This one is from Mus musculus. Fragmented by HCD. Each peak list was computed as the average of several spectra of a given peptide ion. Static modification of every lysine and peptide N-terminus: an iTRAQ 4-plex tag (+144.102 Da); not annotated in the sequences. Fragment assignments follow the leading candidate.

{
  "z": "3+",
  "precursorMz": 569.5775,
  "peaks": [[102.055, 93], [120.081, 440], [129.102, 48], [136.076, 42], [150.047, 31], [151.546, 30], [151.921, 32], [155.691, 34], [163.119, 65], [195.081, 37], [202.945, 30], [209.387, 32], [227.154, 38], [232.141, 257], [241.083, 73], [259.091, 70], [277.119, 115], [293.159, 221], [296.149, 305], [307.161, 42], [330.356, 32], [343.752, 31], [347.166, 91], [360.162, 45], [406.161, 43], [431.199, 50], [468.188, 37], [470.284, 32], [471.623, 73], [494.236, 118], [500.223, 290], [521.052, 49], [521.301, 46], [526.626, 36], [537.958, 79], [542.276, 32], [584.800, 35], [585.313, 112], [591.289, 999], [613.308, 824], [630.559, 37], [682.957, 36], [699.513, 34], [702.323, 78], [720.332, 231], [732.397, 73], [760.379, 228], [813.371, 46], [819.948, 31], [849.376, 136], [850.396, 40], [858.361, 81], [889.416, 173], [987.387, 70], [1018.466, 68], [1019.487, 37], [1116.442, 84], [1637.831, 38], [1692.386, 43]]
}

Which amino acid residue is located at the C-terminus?
R, arginine.

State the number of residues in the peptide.
13 residues in total.

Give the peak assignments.
y2 +GR (232.141), y3 +D (347.166), y4 +F (494.236), y5 +P (591.289), y5^2 (296.149), y6 +E (720.332), y7 +E (849.376), b3 +DNG (431.199), b7 (987.387), b8 +E (1116.442), y6-H2O (702.323), b4-H3PO4 (500.223), b5-H3PO4 (613.308), b6-H3PO4 (760.379), b7-H3PO4 (889.416), b8-H3PO4 (1018.466), internal EE-H2O (241.083), internal EE (259.091), internal FE (277.119), internal PFD (360.162), internal FEE (406.161), Imm-E (102.055), Imm-F (120.081)

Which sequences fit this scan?
DNGS[+79.9663]IFEEPFDGR
Probability: 99%
Competing matches: n/a

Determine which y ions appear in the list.
y2, y3, y4, y5, y6 and y7.